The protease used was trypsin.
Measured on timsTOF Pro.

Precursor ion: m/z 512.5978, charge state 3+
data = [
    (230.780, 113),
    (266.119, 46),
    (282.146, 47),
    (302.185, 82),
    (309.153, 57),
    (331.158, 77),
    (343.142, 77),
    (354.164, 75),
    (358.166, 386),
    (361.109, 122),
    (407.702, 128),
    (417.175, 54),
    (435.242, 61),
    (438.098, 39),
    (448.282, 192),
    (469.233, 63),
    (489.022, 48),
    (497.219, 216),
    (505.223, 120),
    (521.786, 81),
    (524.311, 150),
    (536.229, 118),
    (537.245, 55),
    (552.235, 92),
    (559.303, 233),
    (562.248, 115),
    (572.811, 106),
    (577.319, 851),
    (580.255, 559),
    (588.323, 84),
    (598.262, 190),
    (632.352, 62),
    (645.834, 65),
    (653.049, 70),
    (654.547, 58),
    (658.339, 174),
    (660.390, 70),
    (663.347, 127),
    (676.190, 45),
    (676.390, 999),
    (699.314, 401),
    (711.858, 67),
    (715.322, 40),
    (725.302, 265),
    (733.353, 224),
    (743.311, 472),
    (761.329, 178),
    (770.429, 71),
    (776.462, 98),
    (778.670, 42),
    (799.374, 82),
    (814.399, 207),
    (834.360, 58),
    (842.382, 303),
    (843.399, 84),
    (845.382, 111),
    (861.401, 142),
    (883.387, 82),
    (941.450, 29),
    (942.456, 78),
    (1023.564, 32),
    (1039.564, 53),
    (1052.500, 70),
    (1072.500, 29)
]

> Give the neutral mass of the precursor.
It is 1534.772 Da, since (m/z − 1.00728) × 3 gives that value.

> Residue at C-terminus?
The residue is lysine (K).

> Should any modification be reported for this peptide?
No, none to report.

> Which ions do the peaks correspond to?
[(448.282, "y4"), (577.319, "y5"), (676.390, "y6"), (1039.564, "y9"), (497.219, "b4"), (598.262, "b5"), (761.329, "b6"), (559.303, "y5-18"), (645.834, "y11-17^2+"), (580.255, "b5-18"), (743.311, "b6-18"), (842.382, "b7-18"), (941.450, "b8-18")]

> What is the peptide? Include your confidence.
EVMHTYVVETLSK
Conf.: secure, 99%

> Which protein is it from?
L-threonine aldolase (SAMN05444388_105299, A0A1M7BE39), residues 326 to 338.